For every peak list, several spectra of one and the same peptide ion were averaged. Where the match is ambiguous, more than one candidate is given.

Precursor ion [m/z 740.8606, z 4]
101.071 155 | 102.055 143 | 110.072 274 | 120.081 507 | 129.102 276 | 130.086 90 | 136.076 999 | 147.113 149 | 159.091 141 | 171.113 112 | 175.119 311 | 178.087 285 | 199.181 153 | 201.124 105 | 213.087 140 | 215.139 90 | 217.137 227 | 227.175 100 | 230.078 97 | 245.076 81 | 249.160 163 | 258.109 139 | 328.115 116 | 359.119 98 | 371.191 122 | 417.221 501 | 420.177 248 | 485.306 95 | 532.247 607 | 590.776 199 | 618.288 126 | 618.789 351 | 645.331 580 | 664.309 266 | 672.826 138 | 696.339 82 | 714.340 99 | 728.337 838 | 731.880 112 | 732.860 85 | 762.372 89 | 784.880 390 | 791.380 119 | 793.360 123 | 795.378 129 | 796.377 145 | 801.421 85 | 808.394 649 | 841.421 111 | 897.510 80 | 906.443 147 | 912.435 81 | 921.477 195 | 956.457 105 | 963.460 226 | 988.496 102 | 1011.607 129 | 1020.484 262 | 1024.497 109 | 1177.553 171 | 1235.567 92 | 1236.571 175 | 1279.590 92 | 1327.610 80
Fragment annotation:
175.119 → y1+
417.221 → y4+
532.247 → y5+
645.331 → y6+
808.394 → y7+
921.477 → y8+
1279.590 → y11+
590.776 → b10++
1327.610 → b11+
664.309 → b11++
728.337 → b12++
784.880 → b13++
841.421 → b14++
1020.484 → b17++
762.372 → b6-H2O+
171.113 → internal VA
199.181 → internal II-CO
227.175 → internal II
230.078 → internal ND
245.076 → internal DE
359.119 → internal NDE
101.071 → Imm-Q
102.055 → Imm-E
110.072 → Imm-H
120.081 → Imm-F
136.076 → Imm-Y
Best match: PLHEM[Oxidation]RDDVAFQIINDELYLDGNAR [90%]
Chemical formula: C128H198N36O43S
Theoretical neutral mass: 2959.4134 Da
Explained intensity: 59%
Backbone bonds with an ion: 11 of 24
Order not fixed by the main ion series: P1-A10, N15-E17, G22-A24

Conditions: The sample was prepared from Escherichia coli. Fragmentation mode: HCD.